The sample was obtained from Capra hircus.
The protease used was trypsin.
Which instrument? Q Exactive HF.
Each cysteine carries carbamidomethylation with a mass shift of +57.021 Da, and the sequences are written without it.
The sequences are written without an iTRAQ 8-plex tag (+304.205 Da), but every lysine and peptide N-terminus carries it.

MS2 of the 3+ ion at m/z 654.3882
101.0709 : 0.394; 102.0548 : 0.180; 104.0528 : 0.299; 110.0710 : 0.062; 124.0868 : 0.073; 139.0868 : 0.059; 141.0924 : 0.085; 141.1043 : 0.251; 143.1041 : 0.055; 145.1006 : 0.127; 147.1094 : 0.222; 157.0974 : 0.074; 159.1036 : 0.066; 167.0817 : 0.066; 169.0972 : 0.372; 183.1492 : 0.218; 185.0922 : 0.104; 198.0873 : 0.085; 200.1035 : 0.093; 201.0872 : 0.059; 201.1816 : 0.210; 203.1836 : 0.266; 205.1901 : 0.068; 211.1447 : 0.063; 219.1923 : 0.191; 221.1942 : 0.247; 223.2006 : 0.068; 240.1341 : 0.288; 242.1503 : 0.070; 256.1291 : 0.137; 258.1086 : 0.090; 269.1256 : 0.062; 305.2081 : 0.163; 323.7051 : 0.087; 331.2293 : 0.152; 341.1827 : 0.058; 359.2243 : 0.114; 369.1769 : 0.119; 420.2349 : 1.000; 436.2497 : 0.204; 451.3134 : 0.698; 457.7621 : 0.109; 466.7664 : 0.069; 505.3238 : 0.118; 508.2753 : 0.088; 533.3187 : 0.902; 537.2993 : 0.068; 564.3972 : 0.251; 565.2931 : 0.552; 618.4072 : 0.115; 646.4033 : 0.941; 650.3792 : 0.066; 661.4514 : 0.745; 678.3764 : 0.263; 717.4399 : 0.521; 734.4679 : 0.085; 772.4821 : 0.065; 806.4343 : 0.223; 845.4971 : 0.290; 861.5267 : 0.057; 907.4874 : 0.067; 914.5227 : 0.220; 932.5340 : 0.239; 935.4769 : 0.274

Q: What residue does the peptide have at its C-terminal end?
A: Residue: lysine (K).

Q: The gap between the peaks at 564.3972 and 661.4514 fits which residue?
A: Delta = 97.0542; match: proline (P) (residue mass 97.0528).

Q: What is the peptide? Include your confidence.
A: DILAQSPAAEPLK
Match probability: 99%

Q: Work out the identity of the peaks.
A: [(451.3134, "y1"), (564.3972, "y2"), (661.4514, "y3"), (331.2293, "y3^2+"), (861.5267, "y5"), (420.2349, "b1"), (533.3187, "b2"), (646.4033, "b3"), (717.4399, "b4"), (845.4971, "b5"), (932.5340, "b6"), (772.4821, "y4-H2O"), (914.5227, "b6-H2O"), (505.3238, "a2"), (618.4072, "a3"), (157.0974, "int SP-CO"), (167.0817, "int SP-H2O"), (169.0972, "int PA"), (183.1492, "int PL-CO"), (185.0922, "int SP"), (200.1035, "int AQ"), (201.0872, "int AE"), (211.1447, "int PL"), (240.1341, "int PAA"), (256.1291, "int SPA"), (369.1769, "int PAAE"), (101.0709, "imm. Q"), (102.0548, "imm. E"), (305.2081, "intact tag")]

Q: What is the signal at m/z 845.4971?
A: m/z 845.4971 = b5; the first 5 residues (DILAQ), charge 1+.

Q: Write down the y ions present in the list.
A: y1, y2, y3 and y5.

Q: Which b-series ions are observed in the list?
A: b1, b2, b3, b4, b5 and b6.